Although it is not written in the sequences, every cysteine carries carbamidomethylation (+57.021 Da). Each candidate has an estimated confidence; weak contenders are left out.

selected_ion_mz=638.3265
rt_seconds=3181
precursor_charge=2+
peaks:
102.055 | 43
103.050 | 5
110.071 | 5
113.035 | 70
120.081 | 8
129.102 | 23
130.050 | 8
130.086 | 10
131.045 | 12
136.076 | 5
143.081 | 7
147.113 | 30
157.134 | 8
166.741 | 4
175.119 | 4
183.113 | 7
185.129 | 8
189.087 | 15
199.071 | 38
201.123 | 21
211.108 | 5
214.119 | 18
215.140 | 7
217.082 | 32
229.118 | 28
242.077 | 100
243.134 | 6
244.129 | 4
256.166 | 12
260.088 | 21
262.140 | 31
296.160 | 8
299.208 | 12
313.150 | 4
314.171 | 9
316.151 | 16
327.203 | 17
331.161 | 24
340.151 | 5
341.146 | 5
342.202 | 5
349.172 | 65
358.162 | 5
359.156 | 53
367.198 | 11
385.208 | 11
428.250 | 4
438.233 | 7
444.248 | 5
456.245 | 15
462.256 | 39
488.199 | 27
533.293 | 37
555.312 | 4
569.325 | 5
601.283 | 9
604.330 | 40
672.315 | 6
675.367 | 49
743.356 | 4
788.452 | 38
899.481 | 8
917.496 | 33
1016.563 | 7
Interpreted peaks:
mz,ion
147.113,y1
262.140,y2
349.172,y3
462.256,y4
533.293,y5
604.330,y6
675.367,y7
788.452,y8
917.496,y9
1016.563,y10
131.045,b1
260.088,b2
359.156,b3
488.199,b4
601.283,b5
672.315,b6
743.356,b7
129.102,y1-H2O
130.086,y1-NH3
244.129,y2-H2O
444.248,y4-H2O
899.481,y9-H2O
242.077,b2-H2O
341.146,b3-H2O
103.050,a1
331.161,a3
143.081,internal AA
157.134,internal LA-CO
183.113,internal LS-H2O
185.129,internal LA
201.123,internal LS
211.108,internal EV-H2O
214.119,internal AAA
215.140,internal EL-CO
229.118,internal EV
243.134,internal EL
256.166,internal LAA
296.160,internal ELA-H2O
314.171,internal ELA
316.151,internal LSD
327.203,internal LAAA
340.151,internal EVE-H2O
342.202,internal VEL
358.162,internal EVE
385.208,internal ELAA
102.055,Imm-E
Putative IDs:
1. [Carbamyl]-SEVELAAALSDK (0.99)
Calculated monoisotopic mass: 1274.6354 Da
Species: Homo sapiens

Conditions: The biological source of the sample is Homo sapiens. The sample: clinical group: histologically normal; time: adult; material: CD4+ T cells; extract: basic reversed-phase peptide fractionation; method: basic reversed-phase fractionation, LTQ Orbitrap Velos; fraction: 19. Digestion protease: trypsin. Which fragmentation method? HCD.